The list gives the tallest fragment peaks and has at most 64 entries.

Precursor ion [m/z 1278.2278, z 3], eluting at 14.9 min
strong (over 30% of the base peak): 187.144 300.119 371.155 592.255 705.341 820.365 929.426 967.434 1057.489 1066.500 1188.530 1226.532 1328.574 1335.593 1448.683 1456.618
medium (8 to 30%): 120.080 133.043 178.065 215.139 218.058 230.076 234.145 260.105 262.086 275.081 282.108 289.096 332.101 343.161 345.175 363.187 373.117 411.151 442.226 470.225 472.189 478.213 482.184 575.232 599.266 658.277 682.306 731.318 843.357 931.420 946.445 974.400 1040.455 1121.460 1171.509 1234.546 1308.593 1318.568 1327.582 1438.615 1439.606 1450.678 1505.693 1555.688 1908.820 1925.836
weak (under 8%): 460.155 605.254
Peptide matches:
1. TIGC[Carbamidomethyl]VFNHQMFLGNC[Carbamidomethyl]QPSDAVETC[Carbamidomethyl]VFDLNDESK: 0.99
Modifications: carbamidomethylation on C4, carbamidomethylation on C15 and carbamidomethylation on C24
Elemental formula: C162H246N44O56S4
Calculated mass: 3831.6637 Da
Explained intensity: 85%
Bond coverage: 20 of 32
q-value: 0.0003
Observed mass: 3831.662 Da
Labelled peaks: {"y8": 967.43, "a2": 187.14, "b10": 1188.53, "y7": 820.37, "b11": 1335.59, "y12": 1456.62, "y5": 592.26, "y6": 705.34, "b9": 1057.49, "internal PSDA": 371.16, "internal PSD": 300.12, "y10": 1226.53, "b12": 1448.68, "b8": 929.43, "y11+i": 1328.57, "y9": 1066.50, "internal PSDAV": 470.23, "internal C[Carbamidomethyl]Q": 289.10, "y11": 1327.58, "y17": 1925.84, "y2": 234.15, "y4": 478.21, "y13": 1555.69, "internal PSDAVE": 599.27, "internal GNC[Carbamidomethyl]": 332.10, "imm(C(cam))": 133.04, "y12-17": 1439.61, "y3-18": 345.18, "b2": 215.14, "b11-17": 1318.57, "y3": 363.19, "y5-17": 575.23, "internal DLN": 343.16, "b13": 1505.69, "internal PSD-18": 282.11, "internal C[Carbamidomethyl]V": 260.11, "y17-17": 1908.82, "b9-17": 1040.46, "b10-17": 1171.51, "y12-18": 1438.62, "internal GC[Carbamidomethyl]": 218.06, "imm(F)": 120.08, "internal ND": 230.08, "internal NC[Carbamidomethyl]": 275.08, "internal TC[Carbamidomethyl]": 262.09, "y10-17(2+)": 605.25}

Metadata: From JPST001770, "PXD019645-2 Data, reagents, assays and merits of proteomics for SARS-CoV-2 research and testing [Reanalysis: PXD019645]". The proteins were cleaved with trypsin. Instrument = Orbitrap Fusion Lumos.